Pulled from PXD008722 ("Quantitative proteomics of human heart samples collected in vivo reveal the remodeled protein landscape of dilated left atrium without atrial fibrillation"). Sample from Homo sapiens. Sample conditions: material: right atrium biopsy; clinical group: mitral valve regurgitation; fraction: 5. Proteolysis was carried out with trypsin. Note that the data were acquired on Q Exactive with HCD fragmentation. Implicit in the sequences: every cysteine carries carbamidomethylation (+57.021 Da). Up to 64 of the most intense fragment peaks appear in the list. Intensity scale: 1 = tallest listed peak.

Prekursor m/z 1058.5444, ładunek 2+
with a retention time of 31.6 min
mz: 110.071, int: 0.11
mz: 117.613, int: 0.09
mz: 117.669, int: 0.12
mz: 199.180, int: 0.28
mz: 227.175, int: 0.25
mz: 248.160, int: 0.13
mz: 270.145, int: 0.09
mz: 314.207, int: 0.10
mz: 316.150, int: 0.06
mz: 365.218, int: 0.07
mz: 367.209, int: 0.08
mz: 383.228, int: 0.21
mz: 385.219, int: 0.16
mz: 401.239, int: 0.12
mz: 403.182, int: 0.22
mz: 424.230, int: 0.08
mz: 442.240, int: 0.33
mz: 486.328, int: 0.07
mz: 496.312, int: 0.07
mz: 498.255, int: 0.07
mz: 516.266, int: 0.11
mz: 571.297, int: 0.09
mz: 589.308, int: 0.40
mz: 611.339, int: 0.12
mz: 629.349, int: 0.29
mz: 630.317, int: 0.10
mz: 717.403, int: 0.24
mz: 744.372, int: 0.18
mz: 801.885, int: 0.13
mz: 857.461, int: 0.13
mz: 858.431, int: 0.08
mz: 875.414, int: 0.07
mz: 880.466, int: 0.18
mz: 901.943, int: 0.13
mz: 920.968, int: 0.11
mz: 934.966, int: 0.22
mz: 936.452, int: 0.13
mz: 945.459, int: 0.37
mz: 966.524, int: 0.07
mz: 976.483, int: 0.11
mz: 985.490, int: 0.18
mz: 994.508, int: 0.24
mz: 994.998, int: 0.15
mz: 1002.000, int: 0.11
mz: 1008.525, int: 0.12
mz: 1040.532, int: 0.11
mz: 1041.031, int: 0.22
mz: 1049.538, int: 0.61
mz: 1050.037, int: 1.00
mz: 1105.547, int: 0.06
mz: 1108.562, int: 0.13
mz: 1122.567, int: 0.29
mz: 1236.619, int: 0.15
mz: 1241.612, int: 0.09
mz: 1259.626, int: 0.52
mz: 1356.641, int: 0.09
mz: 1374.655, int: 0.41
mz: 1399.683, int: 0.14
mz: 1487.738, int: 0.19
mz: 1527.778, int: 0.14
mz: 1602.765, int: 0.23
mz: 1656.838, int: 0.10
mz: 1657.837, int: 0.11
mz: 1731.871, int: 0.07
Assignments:
ion	m/z
imm. H	110.071
a2	199.180
b2	227.175
y2	248.160
b3	314.207
int(SLD)	316.150
y3-H2O	367.209
b4-H2O	383.228
y3	385.219
b4	401.239
int(SSLD)	403.182
y4-H2O	424.230
y4	442.240
b5-H2O	496.312
y5-H2O	571.297
y5	589.308
b6-H2O	611.339
b6	629.349
y10++	630.317
y6	717.403
y12++	744.372
y13++	801.885
b8	857.461
y14++	858.431
y7	880.466
y15++	901.943
b16++	934.966
y16-H2O++	936.452
y16++	945.459
b17-H2O++	976.483
b17++	985.490
y17++	1002.000
y8	1008.525
prec-H2O++	1049.538
prec-NH3++	1050.037
y9-NH3	1105.547
b10	1108.562
y9	1122.567
b11	1236.619
y10-H2O	1241.612
y10	1259.626
y11-H2O	1356.641
y11	1374.655
b12	1399.683
y12	1487.738
b13	1527.778
y13	1602.765
b14-H2O	1656.838
b14-H2O M+1	1657.837
b15	1731.871
Hits:
#1 LLSSLDIDHNQYKFGHTK	99%
Modified residues: none | Theoretical neutral mass: 2115.0749 Da | Matched intensity: 86%